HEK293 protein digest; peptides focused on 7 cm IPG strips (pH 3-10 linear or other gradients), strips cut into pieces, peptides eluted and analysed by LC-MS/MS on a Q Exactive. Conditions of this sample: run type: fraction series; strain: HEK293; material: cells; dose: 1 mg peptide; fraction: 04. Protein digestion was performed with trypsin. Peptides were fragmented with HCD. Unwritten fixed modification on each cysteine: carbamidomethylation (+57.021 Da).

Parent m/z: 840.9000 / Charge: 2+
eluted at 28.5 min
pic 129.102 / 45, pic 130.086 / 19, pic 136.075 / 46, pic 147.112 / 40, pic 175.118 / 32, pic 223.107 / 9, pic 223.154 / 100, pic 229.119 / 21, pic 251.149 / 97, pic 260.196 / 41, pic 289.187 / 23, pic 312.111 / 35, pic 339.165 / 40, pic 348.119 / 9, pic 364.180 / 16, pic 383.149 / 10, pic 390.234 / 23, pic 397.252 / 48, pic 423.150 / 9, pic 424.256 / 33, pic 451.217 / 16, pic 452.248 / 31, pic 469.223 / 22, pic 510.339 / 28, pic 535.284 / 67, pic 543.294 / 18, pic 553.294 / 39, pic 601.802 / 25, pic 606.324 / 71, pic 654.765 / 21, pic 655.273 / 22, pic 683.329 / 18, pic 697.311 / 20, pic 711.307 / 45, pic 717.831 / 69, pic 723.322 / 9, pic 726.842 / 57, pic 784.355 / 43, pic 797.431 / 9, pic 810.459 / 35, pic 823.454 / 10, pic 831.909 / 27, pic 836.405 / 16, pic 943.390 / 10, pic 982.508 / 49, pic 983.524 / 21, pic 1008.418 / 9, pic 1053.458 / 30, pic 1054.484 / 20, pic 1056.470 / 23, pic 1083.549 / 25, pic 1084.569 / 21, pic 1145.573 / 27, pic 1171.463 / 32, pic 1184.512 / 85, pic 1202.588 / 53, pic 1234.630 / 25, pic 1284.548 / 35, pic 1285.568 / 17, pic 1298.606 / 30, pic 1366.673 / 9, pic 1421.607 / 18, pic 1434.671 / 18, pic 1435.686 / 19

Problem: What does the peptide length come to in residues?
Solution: The peptide has 14 residues.

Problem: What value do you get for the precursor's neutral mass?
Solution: 1679.785 Da, calculated as (m/z − 1.00728) × 2.

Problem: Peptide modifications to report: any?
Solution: Yes, the peptide carries deamidation on N2.

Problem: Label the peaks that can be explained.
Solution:
ion	m/z
y1 +K	147.112
y2 +I	260.196
y3 +H	397.252
y4 +I	510.339
y6 +HY	810.459
y8 +GD	982.508
y9 +Y	1145.573
y10 +G	1202.588
y10^2+	601.802
y11^2+ +Y	683.329
y12^2+ +S	726.842
y13^2+ +N[Deamidated]	784.355
b2 +IN[Deamidated]	229.119
b10	1171.463
b11 +I	1284.548
b12 +H	1421.607
b12^2+	711.307
y1-18	129.102
y1-17	130.086
y12-18	1434.671
int(IH-28)	223.154
int(IH)	251.149
int(N[Deamidated]SYG)	423.150
imm. Y	136.075
y12-18 M+1	1435.686

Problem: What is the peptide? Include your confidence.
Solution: {"IN[Deamidated]SYGYGDHYIHIK": "secure"}